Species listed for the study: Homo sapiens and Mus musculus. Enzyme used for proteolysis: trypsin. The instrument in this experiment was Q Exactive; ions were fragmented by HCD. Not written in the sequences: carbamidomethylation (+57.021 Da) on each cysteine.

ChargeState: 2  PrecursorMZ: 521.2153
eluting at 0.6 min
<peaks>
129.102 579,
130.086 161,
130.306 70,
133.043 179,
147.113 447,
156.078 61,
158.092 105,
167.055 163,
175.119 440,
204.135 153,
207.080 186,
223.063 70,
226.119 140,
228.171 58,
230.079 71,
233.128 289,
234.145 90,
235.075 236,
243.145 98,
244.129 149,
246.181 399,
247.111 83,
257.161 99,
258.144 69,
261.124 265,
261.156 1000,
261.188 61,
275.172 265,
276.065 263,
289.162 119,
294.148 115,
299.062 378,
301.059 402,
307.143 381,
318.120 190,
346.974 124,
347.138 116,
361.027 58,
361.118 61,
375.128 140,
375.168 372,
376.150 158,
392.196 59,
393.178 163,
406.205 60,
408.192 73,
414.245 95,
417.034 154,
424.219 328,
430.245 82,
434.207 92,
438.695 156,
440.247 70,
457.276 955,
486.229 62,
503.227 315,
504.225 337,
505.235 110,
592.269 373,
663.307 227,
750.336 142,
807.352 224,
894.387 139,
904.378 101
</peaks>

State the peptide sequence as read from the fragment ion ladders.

Charge 2+ and m/z 521.2153 put the neutral mass of the precursor at 1040.416 Da.

From a start of water plus a proton (19.018), the y ions read from the C-terminal end:
y1 175.119: +156.101 = R
y2 289.162: +114.043 = N
y4 505.235: +216.073 = a gap (could be D + T, or E + S, in either order)
y5 592.269: +87.034 = S
y6 663.307: +71.038 = A
y7 750.336: +87.029 = S
y8 807.352: +57.016 = G
y9 894.387: +87.035 = S
From the final y ion to the whole peptide (MH+): 147.04 = M(+15.99)

Combined: M[Oxidation]SGSAS[gap 216.073]NR. These steps give only the mass of each gap.

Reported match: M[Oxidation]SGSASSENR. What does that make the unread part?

Gap 216.073 -> SE (216.075)
Its calculated mass is 1040.419 Da, and the precursor gives 1040.416.

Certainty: firm
Peaks accounted for: 175.12 -> y1 | 289.16 -> y2 | 505.24 -> y4 | 592.27 -> y5 | 663.31 -> y6 | 750.34 -> y7 | 807.35 -> y8 | 894.39 -> y9 | 235.08 -> b2 | 158.09 -> y1-NH3 | 438.70 -> y9-H2O++ | 361.12 -> b4-H2O | 207.08 -> a2